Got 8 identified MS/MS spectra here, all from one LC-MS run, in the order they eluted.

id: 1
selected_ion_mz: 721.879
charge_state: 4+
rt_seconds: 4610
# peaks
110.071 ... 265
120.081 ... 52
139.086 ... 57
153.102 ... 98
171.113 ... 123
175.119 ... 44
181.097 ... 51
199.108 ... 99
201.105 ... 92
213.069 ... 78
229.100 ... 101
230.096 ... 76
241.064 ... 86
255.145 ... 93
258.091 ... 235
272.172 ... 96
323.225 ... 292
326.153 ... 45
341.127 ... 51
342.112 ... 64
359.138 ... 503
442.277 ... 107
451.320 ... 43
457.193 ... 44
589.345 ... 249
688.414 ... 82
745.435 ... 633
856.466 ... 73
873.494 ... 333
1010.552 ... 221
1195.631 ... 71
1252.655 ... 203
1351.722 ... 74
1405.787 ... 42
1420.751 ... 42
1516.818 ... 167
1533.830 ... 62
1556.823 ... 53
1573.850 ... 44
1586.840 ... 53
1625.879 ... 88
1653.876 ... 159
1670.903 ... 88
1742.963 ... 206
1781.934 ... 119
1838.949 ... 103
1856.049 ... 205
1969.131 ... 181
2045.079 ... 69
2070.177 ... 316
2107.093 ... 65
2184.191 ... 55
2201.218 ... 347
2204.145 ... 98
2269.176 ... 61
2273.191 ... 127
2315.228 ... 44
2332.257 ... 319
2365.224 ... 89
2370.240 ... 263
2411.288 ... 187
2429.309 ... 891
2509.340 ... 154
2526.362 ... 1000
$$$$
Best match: (+304.21)-C(+57.02)PTPPMMTLISVGGQHQGVFGLPR (prob. 90%)
Intensity explained: 28% | Cleavages seen: 11 of 23 | From protein: Palmitoyl-protein thioesterase 1 (Ppt1, P45479)
Annotated peaks:
745.44	y7
873.49	y8
110.07	immonium H
589.35	y5
1010.55	y9
1252.66	y12
442.28	y4
2204.15	y21-H2O
272.17	y2
255.15	y2-NH3
688.41	y6
1351.72	y13
856.47	y8-NH3
1195.63	y11
2107.09	y20-H2O
1533.83	y15-H2O
120.08	immonium F
326.15	int(PPM)
457.19	int(PPMM)
175.12	y1
1420.75	y14-H2O

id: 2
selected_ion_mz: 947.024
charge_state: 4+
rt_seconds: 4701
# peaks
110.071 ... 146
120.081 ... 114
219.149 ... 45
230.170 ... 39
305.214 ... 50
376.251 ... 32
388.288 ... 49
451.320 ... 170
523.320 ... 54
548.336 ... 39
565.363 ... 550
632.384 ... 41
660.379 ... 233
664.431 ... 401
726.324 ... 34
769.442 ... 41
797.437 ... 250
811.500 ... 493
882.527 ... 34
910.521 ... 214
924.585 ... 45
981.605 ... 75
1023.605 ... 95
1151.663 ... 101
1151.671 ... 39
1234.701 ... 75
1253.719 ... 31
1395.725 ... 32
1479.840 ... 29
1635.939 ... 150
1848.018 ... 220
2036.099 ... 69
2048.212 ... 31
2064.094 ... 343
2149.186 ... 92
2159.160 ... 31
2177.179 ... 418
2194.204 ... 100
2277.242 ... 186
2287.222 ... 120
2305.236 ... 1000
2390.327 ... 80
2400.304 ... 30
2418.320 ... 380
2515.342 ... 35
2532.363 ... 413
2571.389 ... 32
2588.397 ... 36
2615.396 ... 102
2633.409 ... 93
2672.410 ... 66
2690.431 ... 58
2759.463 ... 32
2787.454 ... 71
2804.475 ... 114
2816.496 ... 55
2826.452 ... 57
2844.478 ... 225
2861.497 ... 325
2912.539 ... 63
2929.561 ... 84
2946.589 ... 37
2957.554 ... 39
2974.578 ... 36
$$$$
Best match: (+304.21)-AFHHLLQTLNRPDSELQLNTGNGLFVNK(+304.21) (prob. 99%)
Intensity explained: 91% | Cleavages seen: 23 of 27
Annotated peaks:
2305.24	b17
565.36	y2
811.50	y4
2177.18	b16
2532.36	b19
664.43	y3
2418.32	b18
2064.09	b15
2861.50	b23
797.44	b4
660.38	b3
2844.48	b23-NH3
1848.02	b13
910.52	b5
2277.24	a17
451.32	y1
1635.94	b11
110.07	immonium H
2287.22	b17-H2O
2804.48	b22
120.08	immonium F
2615.40	b20-H2O
1151.66	b7
1023.61	b6
2633.41	b20
2149.19	a16
2390.33	a18
1234.70	b8-H2O
981.61	y6
2787.45	b22-NH3
2036.10	a15
2672.41	b21-H2O
2690.43	b21
523.32	b2
305.21	whole tag
924.59	y5
769.44	a4
632.38	a3
2957.55	b24-NH3
2946.59	a24
2974.58	b24
2515.34	b19-NH3
882.53	a5
376.25	b1
1253.72	y9
2159.16	b16-H2O
2400.30	b18-H2O
1479.84	b10

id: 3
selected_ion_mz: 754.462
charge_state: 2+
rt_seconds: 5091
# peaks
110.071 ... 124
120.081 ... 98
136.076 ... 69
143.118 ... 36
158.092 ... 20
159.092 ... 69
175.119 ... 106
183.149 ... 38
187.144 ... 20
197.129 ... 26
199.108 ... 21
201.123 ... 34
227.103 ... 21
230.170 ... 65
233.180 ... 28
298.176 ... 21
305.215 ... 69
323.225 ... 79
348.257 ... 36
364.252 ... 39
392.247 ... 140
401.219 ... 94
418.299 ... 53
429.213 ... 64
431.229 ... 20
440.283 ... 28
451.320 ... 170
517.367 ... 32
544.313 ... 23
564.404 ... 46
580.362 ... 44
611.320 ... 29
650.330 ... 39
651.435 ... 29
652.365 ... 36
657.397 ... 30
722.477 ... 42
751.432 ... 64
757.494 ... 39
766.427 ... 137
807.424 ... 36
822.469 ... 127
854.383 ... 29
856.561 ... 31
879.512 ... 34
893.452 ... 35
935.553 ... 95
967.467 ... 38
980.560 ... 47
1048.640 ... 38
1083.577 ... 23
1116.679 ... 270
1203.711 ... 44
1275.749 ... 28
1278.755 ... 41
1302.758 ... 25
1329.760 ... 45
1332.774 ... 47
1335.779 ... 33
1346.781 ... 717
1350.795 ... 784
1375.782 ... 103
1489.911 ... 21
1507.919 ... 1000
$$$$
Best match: (+304.21)-SPYVALLITAR (prob. 99%)
Intensity explained: 37% | Cleavages seen: 7 of 10 | From protein: Protein ABHD1 (Abhd1, Q5RK23)
Annotated peaks:
1507.92	prec
1116.68	y10
392.25	b1
822.47	b5
175.12	y1
935.55	b6
305.22	whole tag
136.08	immonium Y
751.43	b4
757.49	y7
364.25	a1
1048.64	b7
652.37	b3
856.56	y8
158.09	y1-NH3

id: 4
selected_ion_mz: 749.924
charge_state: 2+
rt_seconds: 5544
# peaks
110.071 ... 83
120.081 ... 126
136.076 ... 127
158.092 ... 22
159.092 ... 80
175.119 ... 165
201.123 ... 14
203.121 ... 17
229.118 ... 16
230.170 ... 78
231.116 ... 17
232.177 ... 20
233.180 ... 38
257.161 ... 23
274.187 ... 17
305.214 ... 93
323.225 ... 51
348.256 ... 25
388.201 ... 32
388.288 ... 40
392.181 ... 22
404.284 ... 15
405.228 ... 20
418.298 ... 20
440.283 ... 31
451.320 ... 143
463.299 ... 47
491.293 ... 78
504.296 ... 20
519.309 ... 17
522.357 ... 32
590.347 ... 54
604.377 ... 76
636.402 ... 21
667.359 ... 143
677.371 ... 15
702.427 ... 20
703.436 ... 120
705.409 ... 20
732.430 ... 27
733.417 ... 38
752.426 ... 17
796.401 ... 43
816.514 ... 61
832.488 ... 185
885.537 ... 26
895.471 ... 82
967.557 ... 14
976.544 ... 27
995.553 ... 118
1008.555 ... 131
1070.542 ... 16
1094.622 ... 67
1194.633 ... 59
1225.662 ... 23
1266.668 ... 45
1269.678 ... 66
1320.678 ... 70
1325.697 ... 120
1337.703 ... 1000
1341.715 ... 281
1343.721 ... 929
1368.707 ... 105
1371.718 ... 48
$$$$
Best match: (+304.21)-WLVEYVMVR (prob. 99%)
Intensity explained: 29% | Cleavages seen: 8 of 8 | From protein: DENN domain-containing protein 5A (Dennd5a, G3V7Q0)
Annotated peaks:
832.49	b4
175.12	y1
667.36	y5
1008.56	y8
136.08	immonium Y
995.55	b5
305.21	whole tag
895.47	y7
159.09	immonium W
491.29	b1
604.38	b2
1094.62	b6
463.30	a1
796.40	y6
388.20	y3-NH3
257.16	y2-NH3
1225.66	b7
392.18	int(VEY)
158.09	y1-NH3
504.30	y4
405.23	y3
274.19	y2
967.56	a5

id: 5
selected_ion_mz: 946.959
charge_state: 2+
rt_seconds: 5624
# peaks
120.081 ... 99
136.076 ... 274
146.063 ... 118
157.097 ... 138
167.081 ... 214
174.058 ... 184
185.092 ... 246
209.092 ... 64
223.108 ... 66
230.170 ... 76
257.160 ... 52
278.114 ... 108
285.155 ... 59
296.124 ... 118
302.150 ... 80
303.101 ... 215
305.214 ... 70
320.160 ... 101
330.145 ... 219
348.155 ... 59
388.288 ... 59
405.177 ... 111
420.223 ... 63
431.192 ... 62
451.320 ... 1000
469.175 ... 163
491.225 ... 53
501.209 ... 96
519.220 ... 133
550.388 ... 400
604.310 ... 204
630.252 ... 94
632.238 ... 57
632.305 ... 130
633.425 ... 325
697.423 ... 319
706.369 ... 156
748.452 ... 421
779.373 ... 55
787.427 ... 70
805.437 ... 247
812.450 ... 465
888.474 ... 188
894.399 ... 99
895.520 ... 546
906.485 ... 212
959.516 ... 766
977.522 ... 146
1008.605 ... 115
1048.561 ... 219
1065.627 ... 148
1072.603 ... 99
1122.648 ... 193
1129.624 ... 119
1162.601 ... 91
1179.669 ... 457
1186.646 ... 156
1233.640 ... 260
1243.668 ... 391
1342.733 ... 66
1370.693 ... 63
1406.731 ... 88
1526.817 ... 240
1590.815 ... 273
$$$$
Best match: (+42.01)-MEPSYGGGLFDM(+15.99)VK(+304.21) (prob. 99%)
Intensity explained: 74% | Cleavages seen: 12 of 13 | From protein: Auxilin (Dnajc6, A0A8I6AMT9)
Annotated peaks:
451.32	y1
959.52	y5
895.52	y5-CH4SO
812.45	y4
1179.67	y9-CH4SO
748.45	y4-CH4SO
550.39	y2
1243.67	y9
633.43	y3-CH4SO
697.42	y3
136.08	immonium Y
1590.82	y12
185.09	int(PS)
1526.82	y12-CH4SO
330.15	int(PSY-H2O)
303.10	b2
167.08	int(PS-H2O)
1122.65	y8-CH4SO
174.06	b1
469.18	b4-H2O
1186.65	y8
1065.63	y7-CH4SO
157.10	int(PS-CO)
519.22	int(PSYGGG)
1129.62	y7
146.06	a1
1008.61	y6-CH4SO
405.18	int(PSYG)
278.11	int(YGG)
1072.60	y6
120.08	immonium F
1406.73	y10
305.21	whole tag
1342.73	y10-CH4SO
348.16	int(PSY)
285.16	int(GGGL)
632.24	b5-H2O

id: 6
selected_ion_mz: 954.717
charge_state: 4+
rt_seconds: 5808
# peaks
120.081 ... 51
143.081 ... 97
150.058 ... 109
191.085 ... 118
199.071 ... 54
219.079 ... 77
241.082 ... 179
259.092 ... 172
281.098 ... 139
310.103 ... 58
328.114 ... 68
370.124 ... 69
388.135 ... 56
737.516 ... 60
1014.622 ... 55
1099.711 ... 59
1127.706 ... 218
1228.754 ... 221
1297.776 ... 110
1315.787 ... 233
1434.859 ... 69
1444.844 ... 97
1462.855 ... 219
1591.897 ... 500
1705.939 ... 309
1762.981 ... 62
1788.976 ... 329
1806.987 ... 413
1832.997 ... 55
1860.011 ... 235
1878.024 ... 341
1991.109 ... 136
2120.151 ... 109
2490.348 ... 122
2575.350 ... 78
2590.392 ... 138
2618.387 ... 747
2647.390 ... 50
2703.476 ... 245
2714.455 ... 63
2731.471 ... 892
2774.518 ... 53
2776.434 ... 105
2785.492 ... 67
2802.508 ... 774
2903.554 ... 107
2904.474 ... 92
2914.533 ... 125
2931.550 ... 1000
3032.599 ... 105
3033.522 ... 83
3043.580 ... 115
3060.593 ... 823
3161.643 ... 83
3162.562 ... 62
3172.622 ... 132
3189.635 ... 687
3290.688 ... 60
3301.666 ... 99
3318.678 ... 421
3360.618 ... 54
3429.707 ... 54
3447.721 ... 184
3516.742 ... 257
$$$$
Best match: (+304.21)-K(+304.21)YGGITSFENTAIEVDREIAEEEEESMM (prob. 99%)
Intensity explained: 38% | Cleavages seen: 15 of 27 | From protein: Sodium-dependent proline transporter (Slc6a7, P28573)
Annotated peaks:
1591.90	b9
1806.99	b11
1878.02	b12
1788.98	b11-H2O
1705.94	b10
1860.01	b12-H2O
1315.79	b7
1228.75	b6
1462.86	b8
1127.71	b5
281.10	y2
1991.11	b13
3172.62	b23-H2O
2914.53	b21-H2O
2490.35	b17
3043.58	b22-H2O
1297.78	b7-H2O
150.06	y1
2120.15	b14
3301.67	b24-H2O
1444.84	b8-H2O
1434.86	a8
370.12	int(EEE-H2O)
2785.49	b20-H2O
2714.46	b19-H2O
737.52	b1
1099.71	a5
388.14	int(EEE)
1014.62	b4
120.08	immonium F

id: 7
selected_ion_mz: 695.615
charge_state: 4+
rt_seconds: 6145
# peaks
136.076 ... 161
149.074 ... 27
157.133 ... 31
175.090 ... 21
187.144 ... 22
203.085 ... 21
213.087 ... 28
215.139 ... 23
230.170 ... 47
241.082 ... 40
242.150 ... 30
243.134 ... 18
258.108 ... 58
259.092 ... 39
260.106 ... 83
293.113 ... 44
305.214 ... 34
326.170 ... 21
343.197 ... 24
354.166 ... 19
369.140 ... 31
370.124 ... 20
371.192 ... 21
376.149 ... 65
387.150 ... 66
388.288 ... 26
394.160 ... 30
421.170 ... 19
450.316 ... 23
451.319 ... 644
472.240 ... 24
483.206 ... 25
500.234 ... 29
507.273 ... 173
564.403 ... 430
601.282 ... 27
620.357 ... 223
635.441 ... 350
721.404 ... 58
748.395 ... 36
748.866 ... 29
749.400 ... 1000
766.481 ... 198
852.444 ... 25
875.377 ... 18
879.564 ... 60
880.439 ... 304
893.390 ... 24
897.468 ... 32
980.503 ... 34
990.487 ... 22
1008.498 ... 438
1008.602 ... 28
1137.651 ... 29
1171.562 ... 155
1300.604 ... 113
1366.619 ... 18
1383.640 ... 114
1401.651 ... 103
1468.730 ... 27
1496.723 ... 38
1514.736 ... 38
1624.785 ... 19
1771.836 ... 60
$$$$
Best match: (+304.21)-SDLEMQYETLQEELMALK(+304.21) (prob. 99%)
Intensity explained: 92% | Cleavages seen: 16 of 17 | From protein: Keratin, type I cytoskeletal 9 (KRT9, P35527)
Annotated peaks:
749.40	b4
451.32	y1
1008.50	b6
564.40	y2
635.44	y3
880.44	b5
620.36	b3
766.48	y4
507.27	b2
136.08	immonium Y
1171.56	b7
1383.64	b9-H2O
1300.60	b8
1401.65	b9
260.11	int(MQ)
387.15	int(QEE)
376.15	int(YET-H2O)
879.56	y5
1771.84	b12
258.11	int(QE)
721.40	a4
293.11	int(YE)
241.08	int(EE-H2O)
259.09	int(EE)
1514.74	b10
1496.72	b10-H2O
980.50	a6
305.21	whole tag
369.14	int(QEE-H2O)
242.15	int(LQ)
394.16	int(YET)
1137.65	y7
500.23	int(LQEE)
1008.60	y6
852.44	a5
472.24	int(ETLQ)
343.20	int(TLQ)
215.14	int(TL)
187.14	int(TL-CO)
990.49	b6-H2O
175.09	int(MA-CO)
203.09	int(MA)
371.19	int(LQE)
1624.79	b11-H2O
421.17	int(QYE)
243.13	int(LE)

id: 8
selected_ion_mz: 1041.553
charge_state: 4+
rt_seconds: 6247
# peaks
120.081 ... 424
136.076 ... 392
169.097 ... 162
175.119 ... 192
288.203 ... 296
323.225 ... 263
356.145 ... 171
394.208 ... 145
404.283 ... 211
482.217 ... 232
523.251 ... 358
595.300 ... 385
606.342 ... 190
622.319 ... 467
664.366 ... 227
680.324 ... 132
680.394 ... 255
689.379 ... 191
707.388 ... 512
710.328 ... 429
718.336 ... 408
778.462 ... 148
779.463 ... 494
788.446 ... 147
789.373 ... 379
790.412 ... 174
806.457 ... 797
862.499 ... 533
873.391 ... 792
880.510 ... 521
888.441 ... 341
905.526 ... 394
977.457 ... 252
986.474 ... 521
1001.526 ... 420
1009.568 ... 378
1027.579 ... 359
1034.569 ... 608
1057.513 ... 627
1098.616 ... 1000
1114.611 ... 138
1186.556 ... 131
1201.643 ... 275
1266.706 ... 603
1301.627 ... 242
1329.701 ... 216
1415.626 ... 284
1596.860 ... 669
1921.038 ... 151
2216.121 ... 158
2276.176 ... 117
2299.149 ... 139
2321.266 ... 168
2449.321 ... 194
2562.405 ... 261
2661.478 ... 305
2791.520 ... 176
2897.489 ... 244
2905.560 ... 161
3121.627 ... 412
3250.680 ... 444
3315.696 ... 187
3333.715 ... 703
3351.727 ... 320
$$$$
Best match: (+304.21)-VEFVTFAPAPPAQEVPEEPVGAPAVQSILVAGEEDIR (prob. 99%)
Intensity explained: 46% | Cleavages seen: 19 of 36
Annotated peaks:
1098.62	b7
1596.86	y15
1266.71	b9
862.50	b5-H2O
880.51	b5
779.46	b4
622.32	int(PPAQEV)
120.08	immonium F
1001.53	y9
718.34	y6
789.37	y7
1009.57	b6-H2O
1027.58	b6
523.25	int(PPAQE)
888.44	y8
288.20	y2
1201.64	y11
680.39	b3
2897.49	y28
1329.70	y12
404.28	b1
175.12	y1
356.15	int(PEE)
169.10	int(AP)
1921.04	y19
394.21	int(PPAQ)
1114.61	y10
2276.18	y22

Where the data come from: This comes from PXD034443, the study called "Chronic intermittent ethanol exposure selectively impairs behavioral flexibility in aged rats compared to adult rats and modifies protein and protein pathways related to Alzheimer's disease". This sample is of Rattus norvegicus origin. Conditions of this sample: material: hippocampus; time: young adult (8 weeks old at start); tmt mix: ethanol gavage and water gavage rats; fraction: 21. Digest: trypsin. The instrument used was Q Exactive HF.